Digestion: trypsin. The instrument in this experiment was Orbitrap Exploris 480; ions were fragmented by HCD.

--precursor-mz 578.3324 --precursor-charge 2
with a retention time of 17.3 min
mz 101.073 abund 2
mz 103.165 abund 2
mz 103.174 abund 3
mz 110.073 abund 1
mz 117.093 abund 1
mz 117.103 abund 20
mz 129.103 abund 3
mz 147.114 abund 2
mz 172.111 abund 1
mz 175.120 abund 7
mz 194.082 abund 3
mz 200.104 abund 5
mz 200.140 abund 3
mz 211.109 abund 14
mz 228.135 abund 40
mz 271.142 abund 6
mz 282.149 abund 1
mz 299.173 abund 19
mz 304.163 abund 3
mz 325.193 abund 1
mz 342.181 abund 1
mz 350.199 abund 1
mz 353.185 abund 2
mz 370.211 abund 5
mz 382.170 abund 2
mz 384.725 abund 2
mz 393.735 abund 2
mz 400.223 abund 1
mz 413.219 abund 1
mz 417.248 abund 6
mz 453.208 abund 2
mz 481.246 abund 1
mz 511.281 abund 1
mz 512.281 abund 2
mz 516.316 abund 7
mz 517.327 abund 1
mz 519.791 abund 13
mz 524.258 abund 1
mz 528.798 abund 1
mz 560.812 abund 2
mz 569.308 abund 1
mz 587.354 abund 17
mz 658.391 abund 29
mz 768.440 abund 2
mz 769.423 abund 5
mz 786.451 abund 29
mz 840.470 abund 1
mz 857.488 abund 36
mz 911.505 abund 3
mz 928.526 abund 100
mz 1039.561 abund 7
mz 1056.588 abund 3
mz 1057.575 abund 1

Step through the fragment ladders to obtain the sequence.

Taking the precursor at m/z 578.3324 with its charge of 2+, we get a neutral mass of 1154.650 Da.

y series, read from the C-terminus, starting from water plus a proton (19.018):
y1 175.120: +156.102 = R
y2 304.163: +129.043 = E
y3 417.248: +113.085 = L/I
y4 516.316: +99.068 = V
y5 587.354: +71.038 = A
y6 658.391: +71.037 = A
y7 786.451: +128.060 = Q
y8 857.488: +71.037 = A
y9 928.526: +71.038 = A
y10 1056.588: +128.062 = Q
Subtracting the last y ion from MH+: 99.07 = V

From a start of one proton (1.007), the b ions read from the N-terminal end:
b2 228.135: +227.128 = perhaps A + R, or L/I + N, or Q + V (order unknown)
b3 299.173: +71.038 = A
b4 370.211: +71.038 = A
b6 569.308: +199.097 = perhaps A + Q (order unknown)

Peptide match VQAAQAAVLER; calc. mass 1154.641 Da. The ladders do not distinguish L from I.

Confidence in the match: very strong
Peaks accounted for:
- y1, 175.120
- internal QA, 200.104
- a2, 200.140
- b2-NH3, 211.109
- b2, 228.135
- internal QAA, 271.142
- b3-NH3, 282.149
- b3, 299.173
- y2, 304.163
- internal AAQA, 342.181
- b4-NH3, 353.185
- b4, 370.211
- y7-H2O^2+, 384.725
- y3-NH3, 400.223
- y3, 417.248
- b5-NH3, 481.246
- y4, 516.316
- y10-H2O^2+, 519.791
- y10^2+, 528.798
- b6, 569.308
- y5, 587.354
- y6, 658.391
- y7-H2O, 768.440
- y7-NH3, 769.423
- y7, 786.451
- y8-NH3, 840.470
- y8, 857.488
- y9-NH3, 911.505
- y9, 928.526
- y10-NH3, 1039.561
- y10, 1056.588